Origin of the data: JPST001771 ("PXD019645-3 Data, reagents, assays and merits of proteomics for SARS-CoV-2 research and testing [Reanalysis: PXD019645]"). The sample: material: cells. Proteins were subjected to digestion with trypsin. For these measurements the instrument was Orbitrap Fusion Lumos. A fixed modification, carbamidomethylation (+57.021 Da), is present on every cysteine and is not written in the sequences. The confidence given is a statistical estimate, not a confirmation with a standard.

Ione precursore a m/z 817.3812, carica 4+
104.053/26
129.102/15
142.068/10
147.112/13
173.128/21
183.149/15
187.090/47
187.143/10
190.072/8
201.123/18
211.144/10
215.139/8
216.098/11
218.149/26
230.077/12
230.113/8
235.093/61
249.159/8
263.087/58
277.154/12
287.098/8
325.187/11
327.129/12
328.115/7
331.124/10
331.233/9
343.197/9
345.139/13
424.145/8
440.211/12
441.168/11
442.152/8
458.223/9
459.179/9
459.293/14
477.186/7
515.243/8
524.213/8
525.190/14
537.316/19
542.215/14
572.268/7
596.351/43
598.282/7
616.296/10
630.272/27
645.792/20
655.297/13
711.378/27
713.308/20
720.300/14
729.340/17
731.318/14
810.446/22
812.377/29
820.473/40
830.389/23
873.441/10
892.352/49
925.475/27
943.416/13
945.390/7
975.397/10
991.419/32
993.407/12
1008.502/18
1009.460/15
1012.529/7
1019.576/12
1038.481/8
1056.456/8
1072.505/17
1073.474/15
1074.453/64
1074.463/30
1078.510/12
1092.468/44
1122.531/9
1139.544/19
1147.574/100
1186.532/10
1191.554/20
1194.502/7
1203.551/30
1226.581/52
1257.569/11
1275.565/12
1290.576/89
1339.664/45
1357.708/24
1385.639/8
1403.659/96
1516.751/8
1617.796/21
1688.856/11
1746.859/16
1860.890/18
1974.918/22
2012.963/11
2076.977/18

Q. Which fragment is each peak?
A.
y1: 147.112
y2: 218.149
y3: 331.233
y4: 459.293
y5: 596.351
y6: 711.378
y7: 810.446
y8: 925.475
y9: 1072.505
y10: 1203.551
y11: 1290.576
y11^2: 645.792
y12: 1403.659
y13: 1516.751
y14: 1617.796
y16^2: 873.441
y17: 1860.890
y18: 1974.918
y19^2: 1038.481
b2: 263.087
b4: 477.186
b6: 720.300
b8: 892.352
b9: 991.419
b10: 1092.468
y1-18: 129.102
y2-17: 201.123
y9-64: 1008.502
y10-64: 1139.544
y10-17: 1186.532
y11-64: 1226.581
y12-64: 1339.664
y12-18: 1385.639
b4-18: 459.179
b10-18: 1074.463
b12-17: 1275.565
a2: 235.093
TI-28 internal: 187.143
TI internal: 215.139
TN internal: 216.098
ND internal: 230.077
GAT internal: 230.113
NDG internal: 287.098
TND internal: 331.124
VDK internal: 343.197
DGAT internal: 345.139
VDKD internal: 458.223
M immonium: 104.053

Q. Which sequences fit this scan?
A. MMVDKDGDVTVTNDGATILSMM[+15.9949]DVDHQIAK
Match probability: 95%

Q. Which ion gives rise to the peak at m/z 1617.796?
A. m/z: 1617.796 | Ion: y14 | Description: the last 14 residues (TILSMMDVDHQIAK), charge 1+

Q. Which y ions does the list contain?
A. y1, y2, y3, y4, y5, y6, y7, y8, y9, y10, y11, y12, y13, y14, y16, y17, y18 and y19.

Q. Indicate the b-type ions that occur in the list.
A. b2, b4, b6, b8, b9 and b10.